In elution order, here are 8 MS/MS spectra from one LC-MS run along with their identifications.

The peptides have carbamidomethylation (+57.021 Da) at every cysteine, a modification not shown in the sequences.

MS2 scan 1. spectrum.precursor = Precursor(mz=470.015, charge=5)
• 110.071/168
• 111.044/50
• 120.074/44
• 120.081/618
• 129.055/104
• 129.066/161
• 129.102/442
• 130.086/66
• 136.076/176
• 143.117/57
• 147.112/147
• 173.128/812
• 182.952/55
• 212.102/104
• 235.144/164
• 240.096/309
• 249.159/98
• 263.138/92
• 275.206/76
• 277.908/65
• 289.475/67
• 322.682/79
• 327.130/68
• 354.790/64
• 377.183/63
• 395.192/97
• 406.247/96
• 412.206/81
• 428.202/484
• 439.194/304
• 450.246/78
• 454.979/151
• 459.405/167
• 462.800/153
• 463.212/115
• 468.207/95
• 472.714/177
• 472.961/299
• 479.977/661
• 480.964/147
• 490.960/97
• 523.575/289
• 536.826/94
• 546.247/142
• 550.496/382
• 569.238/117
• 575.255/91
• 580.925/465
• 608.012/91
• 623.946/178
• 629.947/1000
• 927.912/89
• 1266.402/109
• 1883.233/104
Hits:
#1 EQSIFGDHRDEEEETHMKK picked at isotope +1 - probable, 90%
Peak identities:
y(15)^3	629.947
immonium F	120.081
y(14)^3	580.925
y(1)-18	129.102
b(2)-18	240.096
y(12)^3	523.575
immonium H	110.071
y(1)	147.112
y(3)	406.247
y(5)^2	322.682
y(2)	275.206
b(3)-18	327.130
y(1)-17	130.086

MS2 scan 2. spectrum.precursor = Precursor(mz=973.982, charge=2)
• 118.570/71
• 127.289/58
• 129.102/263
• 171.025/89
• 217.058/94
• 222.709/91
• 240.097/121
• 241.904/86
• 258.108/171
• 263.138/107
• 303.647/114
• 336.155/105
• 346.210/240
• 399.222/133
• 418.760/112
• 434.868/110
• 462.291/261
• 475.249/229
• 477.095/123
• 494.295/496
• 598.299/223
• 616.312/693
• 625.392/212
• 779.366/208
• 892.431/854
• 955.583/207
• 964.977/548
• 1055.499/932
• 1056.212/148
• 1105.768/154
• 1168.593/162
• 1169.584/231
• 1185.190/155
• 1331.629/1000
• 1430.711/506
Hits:
#1 EAGMKVYIYSSGSVEAQK - probable, 90%
Peak identities:
y(12)	1331.629
y(10)	1055.499
y(9)	892.431
b(6)	616.312
precursor-18^2	964.977
y(13)	1430.711
y(1)-18	129.102
y(3)	346.210
y(4)	475.249
b(6)-18	598.299
b(7)	779.366
b(3)	258.108
y(11)	1168.593
b(3)-18	240.097
int(VY)	263.138

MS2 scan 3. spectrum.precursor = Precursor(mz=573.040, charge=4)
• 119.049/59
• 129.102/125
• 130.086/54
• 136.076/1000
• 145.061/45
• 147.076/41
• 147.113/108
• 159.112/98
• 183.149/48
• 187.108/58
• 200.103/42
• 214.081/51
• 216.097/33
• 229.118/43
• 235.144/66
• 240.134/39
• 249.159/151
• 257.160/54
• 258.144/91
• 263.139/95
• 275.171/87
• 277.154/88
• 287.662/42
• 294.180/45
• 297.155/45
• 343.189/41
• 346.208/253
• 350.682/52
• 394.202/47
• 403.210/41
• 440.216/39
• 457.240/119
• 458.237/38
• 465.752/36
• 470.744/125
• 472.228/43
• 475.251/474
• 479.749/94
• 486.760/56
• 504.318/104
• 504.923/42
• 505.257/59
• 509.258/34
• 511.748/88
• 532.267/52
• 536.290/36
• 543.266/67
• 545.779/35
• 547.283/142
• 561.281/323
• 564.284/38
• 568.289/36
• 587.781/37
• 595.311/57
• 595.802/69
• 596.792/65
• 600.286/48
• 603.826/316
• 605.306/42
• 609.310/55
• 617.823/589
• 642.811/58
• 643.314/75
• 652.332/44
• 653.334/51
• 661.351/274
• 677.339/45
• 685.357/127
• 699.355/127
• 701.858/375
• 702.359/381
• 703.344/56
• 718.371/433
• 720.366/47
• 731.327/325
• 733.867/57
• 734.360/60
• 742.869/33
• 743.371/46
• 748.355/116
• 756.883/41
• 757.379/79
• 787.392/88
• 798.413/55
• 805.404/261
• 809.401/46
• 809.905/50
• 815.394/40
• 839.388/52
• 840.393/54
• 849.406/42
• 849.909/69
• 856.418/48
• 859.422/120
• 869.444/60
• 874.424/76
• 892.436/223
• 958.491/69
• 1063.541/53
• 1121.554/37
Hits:
#1 WREAGMKVYIYSSGSVEAQK - secure, 99%
Peak identities:
immonium Y	136.076
b(10)^2	617.823
y(4)	475.251
y(7)	718.371
b(6)	731.327
b(9)^2	561.281
y(6)	661.351
y(8)	805.404
y(3)	346.208
y(9)	892.436
int(YI-28)	249.159
b(11)^2	699.355
b(8)-18^2	470.744
y(1)-18	129.102
b(7)	859.422
y(4)-18	457.240
y(1)	147.113
int(KVYI)	504.318
int(SV-28)	159.112
int(VY)	263.139
b(8)^2	479.749
y(2)-17	258.144
y(8)-18	787.392
int(YI)	277.154
y(2)	275.171
y(9)-18	874.424
b(15)-18^2 13C	849.909
b(8)	958.491
b(4)	543.266
int(VY-28)	235.144
b(12)-17^2	734.360
int(SV)	187.108
b(12)-18^2	733.867
b(10)-17^2	609.310
y(1)-17	130.086
y(2)-18	257.160
y(7)-18^2	350.682
b(5)	600.286
y(8)-18^2	394.202
b(12)^2 13C	743.371
int(SG)	145.061
b(3)	472.228
int(VE)	229.118
y(5)^2	287.662
b(15)-18^2	849.406
int(AQ)	200.103
b(2)	343.189
int(YIY)	440.216
b(9)	1121.554
b(12)^2	742.869

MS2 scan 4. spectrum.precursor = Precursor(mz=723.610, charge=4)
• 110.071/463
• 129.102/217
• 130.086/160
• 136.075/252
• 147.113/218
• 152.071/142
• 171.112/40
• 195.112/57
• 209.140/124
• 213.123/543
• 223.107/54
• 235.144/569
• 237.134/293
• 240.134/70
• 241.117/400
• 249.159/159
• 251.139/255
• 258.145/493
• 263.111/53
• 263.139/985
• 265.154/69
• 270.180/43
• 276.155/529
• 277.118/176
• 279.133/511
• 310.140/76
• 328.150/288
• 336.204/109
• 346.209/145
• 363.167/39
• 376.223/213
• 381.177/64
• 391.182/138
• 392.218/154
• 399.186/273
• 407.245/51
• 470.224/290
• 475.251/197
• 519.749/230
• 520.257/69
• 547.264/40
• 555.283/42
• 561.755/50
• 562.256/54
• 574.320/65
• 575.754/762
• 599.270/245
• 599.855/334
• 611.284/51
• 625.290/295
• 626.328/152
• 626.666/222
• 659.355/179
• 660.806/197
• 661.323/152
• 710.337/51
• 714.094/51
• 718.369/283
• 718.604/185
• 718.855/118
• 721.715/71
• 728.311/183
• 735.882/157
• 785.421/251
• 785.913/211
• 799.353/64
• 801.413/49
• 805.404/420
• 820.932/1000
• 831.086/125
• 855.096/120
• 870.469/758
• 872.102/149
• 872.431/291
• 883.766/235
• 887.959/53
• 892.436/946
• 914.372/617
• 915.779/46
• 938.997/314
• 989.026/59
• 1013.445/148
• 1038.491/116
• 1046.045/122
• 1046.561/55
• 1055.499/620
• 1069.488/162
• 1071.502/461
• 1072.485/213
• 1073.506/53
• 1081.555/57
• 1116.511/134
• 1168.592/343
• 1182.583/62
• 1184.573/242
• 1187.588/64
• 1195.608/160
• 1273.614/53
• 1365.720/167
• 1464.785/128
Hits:
#1 [+42.0106]-EASAAEEADVHVAVVVRPGNAGLTDDEK - probable, 90%
Peak identities:
y(16)^2	820.932
y(17)^2	870.469
y(2)	276.155
y(2)-18	258.145
immonium H	110.071
y(18)^2	938.997
y(15)^2	785.421
y(26)^3	883.766
y(18)^3 13C	626.666
y(1)	147.113
y(1)-18	129.102
y(19)^3	659.355
y(1)-17	130.086
y(14)^2	735.882
y(18)^3	626.328
y(3)	391.182
y(11)	1116.511
y(24)^3	831.086
y(20)^2	1046.045
int(VHV)	336.204
y(21)^2	1081.555
b(27)^3	915.779
int(VAV)	270.180

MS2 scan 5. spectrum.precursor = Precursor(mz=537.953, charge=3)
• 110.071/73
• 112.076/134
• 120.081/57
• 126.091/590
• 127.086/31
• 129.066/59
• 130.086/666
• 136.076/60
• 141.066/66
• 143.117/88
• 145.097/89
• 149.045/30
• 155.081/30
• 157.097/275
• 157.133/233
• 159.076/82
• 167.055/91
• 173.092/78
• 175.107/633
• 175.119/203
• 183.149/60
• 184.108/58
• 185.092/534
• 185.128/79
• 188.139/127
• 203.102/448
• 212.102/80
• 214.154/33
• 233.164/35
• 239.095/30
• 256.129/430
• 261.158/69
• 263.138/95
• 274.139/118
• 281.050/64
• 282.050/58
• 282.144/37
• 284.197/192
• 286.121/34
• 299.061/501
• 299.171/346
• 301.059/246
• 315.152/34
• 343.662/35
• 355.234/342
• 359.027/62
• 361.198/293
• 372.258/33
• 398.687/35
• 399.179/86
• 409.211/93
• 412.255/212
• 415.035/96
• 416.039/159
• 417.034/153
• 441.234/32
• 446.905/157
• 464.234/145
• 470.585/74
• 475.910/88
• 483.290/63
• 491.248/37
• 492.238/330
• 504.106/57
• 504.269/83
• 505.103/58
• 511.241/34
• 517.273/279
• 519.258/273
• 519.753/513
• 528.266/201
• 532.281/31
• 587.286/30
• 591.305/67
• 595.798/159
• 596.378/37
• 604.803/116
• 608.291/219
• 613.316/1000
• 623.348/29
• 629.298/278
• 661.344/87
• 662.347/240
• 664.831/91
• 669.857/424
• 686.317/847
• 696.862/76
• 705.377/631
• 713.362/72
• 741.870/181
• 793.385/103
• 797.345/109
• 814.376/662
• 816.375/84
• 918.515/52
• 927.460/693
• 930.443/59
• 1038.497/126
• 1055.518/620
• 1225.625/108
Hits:
#1 TTALK[+42.0106]QLQGHMWR - secure, 99%
Peak identities:
y(9)^2	613.316
y(5)	686.317
y(7)	927.460
y(6)	814.376
a(2)	175.107
y(11)^2	705.377
y(8)	1055.518
immonium K(ac)-17	126.091
b(2)-18	185.092
y(8)-17^2	519.753
b(2)	203.102
b(3)-18	256.129
y(10)^2	669.857
int(K[+42.0106]Q)	299.171
int(ALK[+42.0106])	355.234
y(3)	492.238
y(2)	361.198
y(4)	629.298
int(AL-28)	157.133
int(LK[+42.0106]Q)	412.255
y(1)	175.119
y(8)^2	528.266
int(LK[+42.0106])	284.197
y(10)^3	446.905
y(7)^2	464.234
y(8)-17	1038.497
b(3)	274.139
y(9)-17^2	604.803
y(6)-17	797.345
y(9)	1225.625
int(TA-28)	145.097
immonium K(ac)	143.117
y(10)-17^2	661.344
y(6)-17^2	399.179
y(12)^3	504.269
int(AL)	185.128
int(TA)	173.092
y(11)-17^2	696.862
y(11)^3	470.585
immonium H	110.071
int(ALK[+42.0106]Q)	483.290
y(5)^2	343.662
y(4)^2	315.152
precursor-17^3	532.281
int(TA-18)	155.081

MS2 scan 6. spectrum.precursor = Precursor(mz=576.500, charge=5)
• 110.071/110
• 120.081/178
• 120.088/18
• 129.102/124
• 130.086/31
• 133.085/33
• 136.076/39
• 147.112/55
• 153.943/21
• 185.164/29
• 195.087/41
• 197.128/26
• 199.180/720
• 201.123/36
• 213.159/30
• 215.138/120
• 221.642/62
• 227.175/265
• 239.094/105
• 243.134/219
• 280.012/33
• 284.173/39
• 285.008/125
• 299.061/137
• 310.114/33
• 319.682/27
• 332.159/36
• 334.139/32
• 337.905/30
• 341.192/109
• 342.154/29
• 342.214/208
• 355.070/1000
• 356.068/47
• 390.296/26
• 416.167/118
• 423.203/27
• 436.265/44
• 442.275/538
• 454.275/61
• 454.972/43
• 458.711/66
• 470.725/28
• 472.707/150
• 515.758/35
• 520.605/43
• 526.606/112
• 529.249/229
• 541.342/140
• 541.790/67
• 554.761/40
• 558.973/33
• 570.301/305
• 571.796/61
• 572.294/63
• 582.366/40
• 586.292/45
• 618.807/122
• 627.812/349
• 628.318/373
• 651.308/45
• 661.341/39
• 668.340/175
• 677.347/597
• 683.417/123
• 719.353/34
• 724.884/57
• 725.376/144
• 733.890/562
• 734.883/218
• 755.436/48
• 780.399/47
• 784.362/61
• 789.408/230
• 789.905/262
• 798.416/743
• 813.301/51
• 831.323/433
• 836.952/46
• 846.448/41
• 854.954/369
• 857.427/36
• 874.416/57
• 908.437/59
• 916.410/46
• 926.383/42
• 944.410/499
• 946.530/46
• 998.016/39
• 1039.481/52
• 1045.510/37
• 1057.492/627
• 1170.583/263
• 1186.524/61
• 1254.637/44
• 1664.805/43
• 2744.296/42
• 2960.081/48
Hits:
#1 LLFGHSTEGDILELVDGHFDTKIGHK - secure, 99%
Peak identities:
y(14)^2	798.416
a(2)	199.180
b(10)	1057.492
y(12)^2	677.347
y(13)^2	733.890
y(11)^2 13C	628.318
y(15)^2	854.954
y(11)^2	627.812
y(10)^2	570.301
b(2)	227.175
b(11)	1170.583
y(14)-17^2	789.905
y(14)-18^2	789.408
b(10)^2	529.249
int(LE)	243.134
y(6)^2	342.214
immonium F	120.081
y(12)-18^2	668.340
y(13)-17^2	725.376
y(1)-18	129.102
y(6)	683.417
y(11)-18^2	618.807
int(LE-28)	215.138
immonium H	110.071
y(3)	341.192
y(9)^2	541.790
y(4)	454.275
y(13)-18^2	724.884
y(1)	147.112
b(10)-18	1039.481
y(4)-18	436.265
int(GH)	195.087
y(15)-17^2	846.448
y(5)	582.366
y(2)	284.173
int(DGH)	310.114
y(1)-17	130.086
int(LV)	213.159
int(FGH)	342.154
int(LV-28)	185.164

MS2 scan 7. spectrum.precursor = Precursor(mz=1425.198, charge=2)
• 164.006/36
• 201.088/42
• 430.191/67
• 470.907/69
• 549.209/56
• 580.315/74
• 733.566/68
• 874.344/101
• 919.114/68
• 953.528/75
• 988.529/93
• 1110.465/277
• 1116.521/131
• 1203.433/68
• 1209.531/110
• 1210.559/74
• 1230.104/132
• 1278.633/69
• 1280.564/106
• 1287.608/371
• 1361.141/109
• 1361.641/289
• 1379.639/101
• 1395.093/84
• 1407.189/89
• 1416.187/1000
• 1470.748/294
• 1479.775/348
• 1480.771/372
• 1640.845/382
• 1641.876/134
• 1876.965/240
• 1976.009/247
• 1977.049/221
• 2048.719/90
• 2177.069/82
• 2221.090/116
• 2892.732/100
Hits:
#1 EASAAEEADVHVAVVVRPGNAGLTDDEK - probable, 90%
Peak identities:
precursor-18^2	1416.187
y(16)	1640.845
b(26)^2	1287.608
y(14)	1470.748
b(14)-18	1361.641
b(11)	1110.465
y(18)	1876.965
b(25)^2	1230.104
y(11)	1116.521
b(12)	1209.531
b(13)	1280.564
b(9)	874.344
b(14)	1379.639
y(19)^2	988.529
b(26)-18^2	1278.633
b(5)	430.191
b(2)	201.088

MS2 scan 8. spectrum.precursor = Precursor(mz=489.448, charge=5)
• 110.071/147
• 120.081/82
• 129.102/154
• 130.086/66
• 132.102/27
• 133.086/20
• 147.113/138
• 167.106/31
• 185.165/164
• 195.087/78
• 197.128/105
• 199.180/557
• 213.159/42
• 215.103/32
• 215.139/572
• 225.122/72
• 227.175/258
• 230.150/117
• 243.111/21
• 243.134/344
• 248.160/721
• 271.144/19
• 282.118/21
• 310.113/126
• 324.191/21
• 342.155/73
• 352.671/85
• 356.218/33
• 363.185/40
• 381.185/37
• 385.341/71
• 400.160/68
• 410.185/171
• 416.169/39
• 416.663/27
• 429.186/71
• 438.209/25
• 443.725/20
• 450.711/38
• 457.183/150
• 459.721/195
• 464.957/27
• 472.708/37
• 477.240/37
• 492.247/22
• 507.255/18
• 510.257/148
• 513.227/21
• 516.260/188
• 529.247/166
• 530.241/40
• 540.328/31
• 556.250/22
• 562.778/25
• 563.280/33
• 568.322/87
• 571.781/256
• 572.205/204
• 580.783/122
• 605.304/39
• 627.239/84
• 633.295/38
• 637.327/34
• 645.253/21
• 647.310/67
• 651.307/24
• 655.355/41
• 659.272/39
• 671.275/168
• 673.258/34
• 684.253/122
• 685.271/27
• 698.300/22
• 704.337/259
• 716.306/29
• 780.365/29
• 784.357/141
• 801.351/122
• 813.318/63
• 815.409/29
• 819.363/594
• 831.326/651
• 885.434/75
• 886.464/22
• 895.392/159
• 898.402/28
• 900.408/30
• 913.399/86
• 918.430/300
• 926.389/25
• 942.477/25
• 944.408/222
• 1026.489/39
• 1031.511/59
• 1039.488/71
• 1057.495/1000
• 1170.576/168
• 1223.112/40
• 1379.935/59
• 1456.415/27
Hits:
#1 LLFGHSTEGDILELVDGHFDTK - secure, 99%
Peak identities:
b(10)	1057.495
y(2)	248.160
y(7)	819.363
int(LE-28)	215.139
a(2)	199.180
int(LE)	243.134
y(8)	918.430
y(6)	704.337
b(2)	227.175
y(10)-18^2	571.781
y(8)^2	459.721
y(9)^2	516.260
y(7)^2	410.185
b(11)	1170.576
b(10)^2	529.247
int(LV-28)	185.165
y(1)-18	129.102
int(DGHF)	457.183
y(4)	510.257
immonium H	110.071
y(1)	147.113
int(DGH)	310.113
y(10)^2	580.783
y(7)-18	801.351
y(2)-18	230.150
b(5)	568.322
y(6)^2	352.671
immonium F	120.081
int(GH)	195.087
b(8)	885.434
int(FGH)	342.155
int(LE-18)	225.122
b(10)-18	1039.488
int(FGHS)	429.186
int(HFD)	400.160
y(5)	647.310
y(1)-17	130.086
y(9)	1031.511
int(LV)	213.159
b(6)	655.355
y(3)	363.185
y(19)-18^2	1026.489
y(8)-18^2	450.711
y(11)^2	637.327
y(15)^3	563.280
int(ILE)	356.218
int(VD)	215.103
a(5)	540.328
b(9)	942.477
y(4)-18	492.247
int(GHS)	282.118
y(9)-18^2	507.255

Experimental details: The origin of the sample is Homo sapiens. The sample was digested using trypsin. MS/MS fragmentation: HCD.